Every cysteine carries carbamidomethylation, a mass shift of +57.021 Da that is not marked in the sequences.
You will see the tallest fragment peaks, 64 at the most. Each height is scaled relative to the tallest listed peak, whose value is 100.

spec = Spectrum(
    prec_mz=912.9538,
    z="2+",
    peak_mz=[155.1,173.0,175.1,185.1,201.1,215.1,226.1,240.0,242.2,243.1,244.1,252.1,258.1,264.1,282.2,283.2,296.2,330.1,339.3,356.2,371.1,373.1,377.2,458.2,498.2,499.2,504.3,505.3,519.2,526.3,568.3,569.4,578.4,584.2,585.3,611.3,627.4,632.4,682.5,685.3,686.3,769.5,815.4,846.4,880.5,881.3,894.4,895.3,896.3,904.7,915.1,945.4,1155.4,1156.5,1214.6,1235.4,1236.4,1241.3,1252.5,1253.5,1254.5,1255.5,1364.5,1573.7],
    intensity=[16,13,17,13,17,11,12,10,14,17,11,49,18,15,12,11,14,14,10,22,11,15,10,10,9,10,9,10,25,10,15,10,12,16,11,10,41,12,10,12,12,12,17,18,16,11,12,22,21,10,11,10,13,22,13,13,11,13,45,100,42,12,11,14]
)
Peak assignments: no ion series assigned
Sequence: unidentified
Measured neutral mass: 1823.893 Da

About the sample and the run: Source organism: Homo sapiens. The spectra were recorded on Orbitrap Fusion. Low-resolution MS/MS; allow 0.5 m/z on fragment masses.